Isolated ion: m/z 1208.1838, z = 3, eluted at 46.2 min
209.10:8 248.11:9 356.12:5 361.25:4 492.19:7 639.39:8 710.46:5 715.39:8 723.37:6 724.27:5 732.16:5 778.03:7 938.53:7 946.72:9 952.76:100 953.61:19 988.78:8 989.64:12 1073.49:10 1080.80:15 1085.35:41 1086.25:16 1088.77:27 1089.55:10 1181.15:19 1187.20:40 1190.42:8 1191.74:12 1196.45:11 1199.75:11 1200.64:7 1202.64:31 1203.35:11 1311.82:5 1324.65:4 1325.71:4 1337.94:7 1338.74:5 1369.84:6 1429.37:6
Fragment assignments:
209.10: b2+
248.11: y2+
361.25: y3+
492.19: y4+
639.39: y5+
710.46: y6+
715.39: b6+
732.16: y13++
952.76: y17++
989.64: b28-H2O+++
1073.49: b9+
1080.80: b20++
1088.77: y20++
1199.75: b22++
1202.64: precursor-H2O+++
1325.71: y12+
Rank 1: HANM(ox)NMNEDGESTPSSPSEEHTATDNIAFMITK (uncertain, 50%); else HANMNM(ox)NEDGESTPSSPSEEHTATDNIAFMITK (uncertain, 40%)
Positional isomers that this scan does not fully resolve.
Neutral mass: 3621.530 Da

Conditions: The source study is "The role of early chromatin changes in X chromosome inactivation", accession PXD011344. The sample comes from Mus musculus. Enzyme: trypsin. Acquisition details: instrument Orbitrap Fusion, fragmentation HCD. Fragments were measured at unit resolution, so match them within 0.5 m/z.